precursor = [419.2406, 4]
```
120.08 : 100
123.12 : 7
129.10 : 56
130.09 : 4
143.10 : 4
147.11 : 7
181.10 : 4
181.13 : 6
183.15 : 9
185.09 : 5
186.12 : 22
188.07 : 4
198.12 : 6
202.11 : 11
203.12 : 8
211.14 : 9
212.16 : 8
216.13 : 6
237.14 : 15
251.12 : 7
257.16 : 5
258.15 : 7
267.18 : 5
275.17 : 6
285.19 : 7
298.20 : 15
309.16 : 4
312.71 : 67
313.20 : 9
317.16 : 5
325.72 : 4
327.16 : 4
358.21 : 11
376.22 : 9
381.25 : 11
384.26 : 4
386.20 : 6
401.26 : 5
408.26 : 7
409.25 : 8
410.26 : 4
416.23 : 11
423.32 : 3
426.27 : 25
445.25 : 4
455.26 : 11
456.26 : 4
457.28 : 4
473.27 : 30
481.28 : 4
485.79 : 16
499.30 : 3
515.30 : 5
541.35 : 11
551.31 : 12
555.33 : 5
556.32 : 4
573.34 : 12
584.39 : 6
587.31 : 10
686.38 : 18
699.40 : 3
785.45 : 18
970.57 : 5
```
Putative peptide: KSPLFMGKVVNPTQK (99%)
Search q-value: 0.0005; Protein: Alpha-1-antitrypsin (SERPINA1, P01009); Location: 404-418; Measured neutral mass: 1672.933 Da; Order taken from the database: K1-S2, P3-L4
Peak labels: {"120.08": "Imm-F", "129.10": "y1-H2O", "473.27": "y4", "426.27": "b4", "186.12": "int GK", "785.45": "y7", "686.38": "y6", "485.79": "y9++", "237.14": "y4++", "551.31": "y10++", "573.34": "b5", "358.21": "y3-H2O", "416.23": "int MGKV", "455.26": "y4-H2O", "587.31": "y5", "376.22": "y3", "183.15": "int PL-CO", "211.14": "int PL", "409.25": "b4-NH3", "258.15": "y2-NH3", "285.19": "a3", "408.26": "b4-H2O", "147.11": "y1", "198.12": "b2-H2O", "216.13": "b2", "275.17": "y2", "257.16": "y2-H2O", "970.57": "y9", "317.16": "int MGK", "555.33": "b5-H2O", "185.09": "int SP", "457.28": "y8++", "445.25": "b8++", "130.09": "y1-NH3", "309.16": "int PTQ-H2O", "327.16": "int PTQ", "384.26": "int GKVV"}

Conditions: The sample under study is from Homo sapiens. Experimental condition: material: blood serum; clinical group: healthy; extract: endogenous peptides (below 10 kDa ultrafiltrate, C18 desalted). No protease was added before measurement. MS/MS acquired on Q Exactive HF.